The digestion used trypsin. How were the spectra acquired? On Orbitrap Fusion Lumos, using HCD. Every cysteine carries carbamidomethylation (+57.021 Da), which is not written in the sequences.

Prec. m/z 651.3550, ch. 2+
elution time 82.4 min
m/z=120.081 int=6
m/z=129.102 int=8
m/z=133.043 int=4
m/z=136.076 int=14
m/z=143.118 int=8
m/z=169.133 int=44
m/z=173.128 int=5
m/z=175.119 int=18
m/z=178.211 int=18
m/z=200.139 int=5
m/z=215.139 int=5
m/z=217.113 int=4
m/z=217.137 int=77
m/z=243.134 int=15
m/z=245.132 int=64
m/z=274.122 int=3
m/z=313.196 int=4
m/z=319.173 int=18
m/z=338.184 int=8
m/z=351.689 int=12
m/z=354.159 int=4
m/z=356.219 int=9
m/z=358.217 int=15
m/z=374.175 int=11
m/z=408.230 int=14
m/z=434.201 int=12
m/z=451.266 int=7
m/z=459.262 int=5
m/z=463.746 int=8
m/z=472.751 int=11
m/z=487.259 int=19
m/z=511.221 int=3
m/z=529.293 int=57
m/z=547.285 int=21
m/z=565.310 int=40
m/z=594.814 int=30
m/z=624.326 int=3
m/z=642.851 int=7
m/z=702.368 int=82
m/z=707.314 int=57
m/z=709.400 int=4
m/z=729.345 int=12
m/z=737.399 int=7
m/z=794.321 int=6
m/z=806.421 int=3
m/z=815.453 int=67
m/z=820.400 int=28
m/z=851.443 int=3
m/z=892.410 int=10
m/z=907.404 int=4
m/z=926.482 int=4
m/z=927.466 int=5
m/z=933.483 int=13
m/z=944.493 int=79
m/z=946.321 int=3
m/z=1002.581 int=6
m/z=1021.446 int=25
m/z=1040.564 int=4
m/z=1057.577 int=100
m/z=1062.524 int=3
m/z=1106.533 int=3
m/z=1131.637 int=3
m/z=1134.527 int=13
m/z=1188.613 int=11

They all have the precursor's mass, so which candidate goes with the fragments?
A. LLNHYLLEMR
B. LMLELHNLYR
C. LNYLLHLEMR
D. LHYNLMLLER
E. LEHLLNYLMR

B fits best.

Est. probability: 0.99
Peak labels:
175.119: y1
338.184: y2
451.266: y3
565.310: y4
702.368: y5
351.689: y5++
815.453: y6
408.230: y6++
944.493: y7
472.751: y7++
1057.577: y8
529.293: y8++
1188.613: y9
594.814: y9++
245.132: b2
358.217: b3
487.259: b4
737.399: b6
851.443: b7
926.482: y7-H2O
927.466: y7-NH3
463.746: y7-H2O++
217.137: a2
459.262: a4
215.139: LE-CO internal
243.134: LE internal
356.219: LEL internal
374.175: MLE internal
136.076: imm(Y)